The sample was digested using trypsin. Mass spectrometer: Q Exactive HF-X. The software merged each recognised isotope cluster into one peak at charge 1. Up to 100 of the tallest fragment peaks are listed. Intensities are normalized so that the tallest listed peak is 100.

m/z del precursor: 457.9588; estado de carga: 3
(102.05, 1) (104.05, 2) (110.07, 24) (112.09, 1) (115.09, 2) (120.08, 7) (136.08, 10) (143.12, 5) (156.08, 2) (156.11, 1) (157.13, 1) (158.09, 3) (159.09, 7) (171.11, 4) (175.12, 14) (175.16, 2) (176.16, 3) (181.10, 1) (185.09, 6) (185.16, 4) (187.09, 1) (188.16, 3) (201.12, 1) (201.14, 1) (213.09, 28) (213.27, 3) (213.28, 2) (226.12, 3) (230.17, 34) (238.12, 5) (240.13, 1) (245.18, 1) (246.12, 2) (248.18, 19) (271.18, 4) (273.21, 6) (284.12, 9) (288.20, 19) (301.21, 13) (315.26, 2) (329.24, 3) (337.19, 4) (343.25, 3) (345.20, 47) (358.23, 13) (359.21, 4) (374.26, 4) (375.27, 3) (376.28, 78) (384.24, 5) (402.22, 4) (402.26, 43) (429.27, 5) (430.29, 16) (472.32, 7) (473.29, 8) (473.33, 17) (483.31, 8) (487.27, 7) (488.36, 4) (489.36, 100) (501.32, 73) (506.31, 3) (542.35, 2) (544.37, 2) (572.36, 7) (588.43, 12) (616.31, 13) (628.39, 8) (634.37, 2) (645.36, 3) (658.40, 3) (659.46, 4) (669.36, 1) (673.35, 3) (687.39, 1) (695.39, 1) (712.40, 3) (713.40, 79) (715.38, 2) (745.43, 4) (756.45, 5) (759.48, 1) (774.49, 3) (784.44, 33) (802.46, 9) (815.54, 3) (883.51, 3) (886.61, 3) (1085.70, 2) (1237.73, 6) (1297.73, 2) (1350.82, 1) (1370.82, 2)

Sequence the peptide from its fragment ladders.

The precursor's neutral mass is 1370.855 Da, given m/z 457.9588 and charge 3+.

y series, C-terminal residue first, counted from water plus a proton (19.018):
y1 376.28: +357.26 = K(+229.16)
y2 489.36: +113.08 = L/I
y3 588.43: +99.07 = V
y4 659.46: +71.03 = A
y5 774.49: +115.03 = D
What is left from the last y ion to MH+: 597.37 = a stretch that the mass alone does not identify

Beginning at a proton (1.007), read the b ions from the N-terminus:
b1 301.21: +300.20 = A with the terminal +229.16
b2 402.26: +101.05 = T
b3 501.32: +99.06 = V
b5 713.40: +212.08 = a gap, perhaps D + P
b6 784.44: +71.04 = A
b7 883.51: +99.07 = V
Subtracting water and the last b ion from MH+: 470.34 = a gap, perhaps K(+229.16) + L/I

Across the two ladders, b 501.32 to the complement of y 774.49: 97.06 = P

The peptide that matches is [TMT6plex]-ATVPDAVLK[TMT6plex], with a calculated mass of 1370.854 Da. The ladders do not distinguish L from I.

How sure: high
Matched peaks:
376.28: y1 +K[TMT6plex]
489.36: y2 +L
245.18: y2^2
588.43: y3 +V
659.46: y4 +A
774.49: y5 +D
301.21: b1 +[TMT6plex]-A
402.26: b2 +T
501.32: b3 +V
713.40: b5 +PD
784.44: b6 +A
883.51: b7 +V
384.24: b2-H2O
483.31: b3-H2O
695.39: b5-H2O
273.21: a1
374.26: a2
473.33: a3
756.45: a6
143.12: internal AV-CO
171.11: internal AV
185.09: internal PD-CO
201.12: internal TV
213.09: internal PD
284.12: internal PDA
230.17: intact tag